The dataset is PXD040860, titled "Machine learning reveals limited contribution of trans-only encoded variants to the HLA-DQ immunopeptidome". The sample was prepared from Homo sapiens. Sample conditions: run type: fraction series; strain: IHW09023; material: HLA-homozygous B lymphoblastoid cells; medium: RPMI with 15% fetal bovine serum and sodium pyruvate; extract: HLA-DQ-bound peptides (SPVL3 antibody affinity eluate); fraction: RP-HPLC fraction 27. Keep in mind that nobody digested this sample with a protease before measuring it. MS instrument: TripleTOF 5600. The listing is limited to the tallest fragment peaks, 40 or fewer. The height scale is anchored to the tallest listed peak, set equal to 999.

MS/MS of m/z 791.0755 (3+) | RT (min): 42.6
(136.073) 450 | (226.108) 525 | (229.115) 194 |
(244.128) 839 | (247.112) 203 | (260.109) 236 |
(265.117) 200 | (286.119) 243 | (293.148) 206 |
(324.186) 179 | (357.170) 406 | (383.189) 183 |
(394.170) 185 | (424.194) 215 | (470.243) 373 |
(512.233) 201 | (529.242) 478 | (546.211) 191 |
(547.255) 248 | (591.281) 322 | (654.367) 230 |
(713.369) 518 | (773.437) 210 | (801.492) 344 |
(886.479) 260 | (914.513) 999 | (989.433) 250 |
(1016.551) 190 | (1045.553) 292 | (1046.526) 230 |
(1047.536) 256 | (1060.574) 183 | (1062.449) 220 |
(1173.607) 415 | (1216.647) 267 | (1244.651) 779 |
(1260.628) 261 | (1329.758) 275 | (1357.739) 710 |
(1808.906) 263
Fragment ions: [(247.112, "y2"), (529.242, "y5"), (713.369, "y7"), (591.281, "b5"), (914.513, "b8"), (1045.553, "b9"), (1173.607, "b10"), (1244.651, "b11"), (1357.739, "b12"), (512.233, "y5-NH3"), (1216.647, "a11"), (654.367, "int PLLMQA")]
Peptide: MRMATPLLMQALPM(ox)GALPQGPM
ID confidence: 90%
Calculated monoisotopic mass: 2370.1754 Da
Precursor error: +12.3 ppm
Intensity explained: 41%
Backbone bonds with an ion: 9 of 21
Source protein: HLA class II histocompatibility antigen gamma chain (CD74, P04233)
Protein positions: 107-128
Species: Homo sapiens
Neutral mass: 2370.205 Da
Residues whose order the peaks leave open: M1-T5, P6-L8, P13-G15, A16-L17, P18-G20, P21-M22